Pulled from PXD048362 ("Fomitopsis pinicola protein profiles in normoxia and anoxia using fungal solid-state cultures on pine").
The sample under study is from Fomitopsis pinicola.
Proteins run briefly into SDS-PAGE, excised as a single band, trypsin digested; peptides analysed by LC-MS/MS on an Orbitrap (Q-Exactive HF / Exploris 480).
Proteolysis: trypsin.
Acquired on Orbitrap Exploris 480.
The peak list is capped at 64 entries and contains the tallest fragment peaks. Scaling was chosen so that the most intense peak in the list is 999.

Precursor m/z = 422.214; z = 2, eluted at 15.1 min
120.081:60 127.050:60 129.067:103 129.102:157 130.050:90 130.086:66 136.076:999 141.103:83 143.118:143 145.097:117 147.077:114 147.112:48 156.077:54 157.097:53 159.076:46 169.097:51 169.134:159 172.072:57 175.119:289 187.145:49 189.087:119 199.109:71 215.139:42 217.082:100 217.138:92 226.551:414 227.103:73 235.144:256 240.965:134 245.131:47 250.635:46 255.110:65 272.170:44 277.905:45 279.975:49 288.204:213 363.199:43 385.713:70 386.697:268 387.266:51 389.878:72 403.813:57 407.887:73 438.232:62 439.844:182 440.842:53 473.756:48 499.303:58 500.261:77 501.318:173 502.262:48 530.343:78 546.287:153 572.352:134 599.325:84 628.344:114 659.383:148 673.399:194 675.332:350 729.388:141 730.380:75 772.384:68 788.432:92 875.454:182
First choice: APEEEIR
Est. probability: 95%
Mods: none
Formula: C35H58N10O14
Theoretical neutral mass: 842.4134 Da
Explained intensity: 19%
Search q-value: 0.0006
Precursor neutral mass: 842.413 Da
Residues whose order the peaks leave open: none
Peak labels:
| m/z | ion |
|---|---|
| 141.103 | a2 |
| 169.097 | b2 |
| 175.119 | y1 |
| 288.204 | y2 |
| 386.697 | y6++ |
| 546.287 | y4 |
| 675.332 | y5 |
| 772.384 | y6 |